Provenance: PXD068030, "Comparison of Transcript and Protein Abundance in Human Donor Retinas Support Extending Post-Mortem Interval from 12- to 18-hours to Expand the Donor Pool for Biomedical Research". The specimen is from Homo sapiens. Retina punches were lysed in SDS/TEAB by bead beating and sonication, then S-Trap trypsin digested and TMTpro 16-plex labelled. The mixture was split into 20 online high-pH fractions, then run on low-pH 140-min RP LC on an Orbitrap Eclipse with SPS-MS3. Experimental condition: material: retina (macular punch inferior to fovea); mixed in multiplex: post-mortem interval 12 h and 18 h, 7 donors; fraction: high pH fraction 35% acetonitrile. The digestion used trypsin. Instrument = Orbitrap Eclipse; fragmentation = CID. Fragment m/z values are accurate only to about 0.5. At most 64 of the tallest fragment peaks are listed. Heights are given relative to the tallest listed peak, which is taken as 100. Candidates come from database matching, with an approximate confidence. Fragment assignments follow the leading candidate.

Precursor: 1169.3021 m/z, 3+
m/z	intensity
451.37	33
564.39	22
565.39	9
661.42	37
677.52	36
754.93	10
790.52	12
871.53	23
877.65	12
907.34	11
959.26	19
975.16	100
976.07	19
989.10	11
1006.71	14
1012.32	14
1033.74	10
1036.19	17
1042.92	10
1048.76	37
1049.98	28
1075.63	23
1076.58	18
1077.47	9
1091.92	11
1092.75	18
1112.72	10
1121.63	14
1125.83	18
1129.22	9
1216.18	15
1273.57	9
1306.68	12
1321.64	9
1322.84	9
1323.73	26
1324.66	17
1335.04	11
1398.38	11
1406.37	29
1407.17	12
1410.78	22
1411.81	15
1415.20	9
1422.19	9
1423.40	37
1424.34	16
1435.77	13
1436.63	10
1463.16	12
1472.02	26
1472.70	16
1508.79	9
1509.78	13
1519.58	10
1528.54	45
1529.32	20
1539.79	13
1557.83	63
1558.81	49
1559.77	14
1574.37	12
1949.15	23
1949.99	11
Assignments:
ion	m/z
y1	451.37
y2	564.39
y3	677.52
y4	790.52
y5	877.65
y6	1006.71
y7	1121.63
y9	1321.64
y10	1435.77
y14	1949.15
y14^2	975.16
y15^2	1048.76
y16^2	1091.92
y18^2	1216.18
y22^2	1423.40
b4	661.42
b6	871.53
b8	1075.63
b10	1323.73
b11	1410.78
b12	1557.83
b16^2	1036.19
b23^2	1415.20
b24^2	1472.02
b25^2	1528.54
b12-18	1539.79
b23-18^2	1406.37
y2 M+1	565.39
b8 M+1	1076.58
y9 M+1	1322.84
b10 M+1	1324.66
b11 M+1	1411.81
y10 M+1	1436.63
b12 M+1	1558.81
y14 M+1	1949.99
Hits: {"[+304.2071]-GVSLPLGFTFSFPC[+57.0215]QQNSLDESILLK[+304.2071]": "99%"}
PTMs: a TMTpro tag on the N-terminus, carbamidomethylation on C14 and a TMTpro tag on K26 | Molecular formula: C148[13C]14H255N33[15N]4O46S | Calculated monoisotopic mass: 3504.8824 Da | Explained intensity: 69% | Bonds covered: 15 of 25 | Protein: Hexokinase-2 (HK2, P52789) | Organism: Homo sapiens | Neutral mass: 3504.884 Da